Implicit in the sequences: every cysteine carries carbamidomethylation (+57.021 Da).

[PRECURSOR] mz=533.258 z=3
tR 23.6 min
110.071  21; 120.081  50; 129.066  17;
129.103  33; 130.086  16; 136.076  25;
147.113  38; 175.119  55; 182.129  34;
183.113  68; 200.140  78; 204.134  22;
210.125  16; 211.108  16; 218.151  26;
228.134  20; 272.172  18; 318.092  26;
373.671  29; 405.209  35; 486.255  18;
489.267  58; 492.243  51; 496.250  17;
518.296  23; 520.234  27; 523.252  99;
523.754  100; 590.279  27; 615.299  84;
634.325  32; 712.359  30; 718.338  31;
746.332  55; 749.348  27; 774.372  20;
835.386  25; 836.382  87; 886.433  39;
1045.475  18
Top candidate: GAVSTHAVEPETEDR
Posterior probability: 0.99
Other candidates: n/a
Mods: none
Bonds covered: 7 of 14
Protein match: Erythrocyte membrane protein band 4.1 like 1 (Epb41l1, E9PV14)
Protein positions: 954-968
Observed mass: 1596.752 Da
Order taken from the database: G1-A2, S4-H6, A7-E9, P10-E11, E13-D14
Identified fragments:
- 523.754: y9++ 13C
- 523.252: y9++
- 200.140: a3
- 746.332: y6
- 175.119: y1
- 373.671: y6++
- 520.234: y4
- 590.279: b12++
- 110.071: imm H
- 228.134: b3
- 1045.475: y9
- 129.066: b2
- 210.125: b3-H2O

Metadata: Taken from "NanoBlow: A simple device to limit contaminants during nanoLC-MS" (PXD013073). The sample was taken from Mus musculus. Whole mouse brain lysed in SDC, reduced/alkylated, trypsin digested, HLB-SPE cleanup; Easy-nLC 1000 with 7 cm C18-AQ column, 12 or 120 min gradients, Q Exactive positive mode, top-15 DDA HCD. The protease used was trypsin. Fragmentation was carried out by HCD, with Q Exactive as the instrument.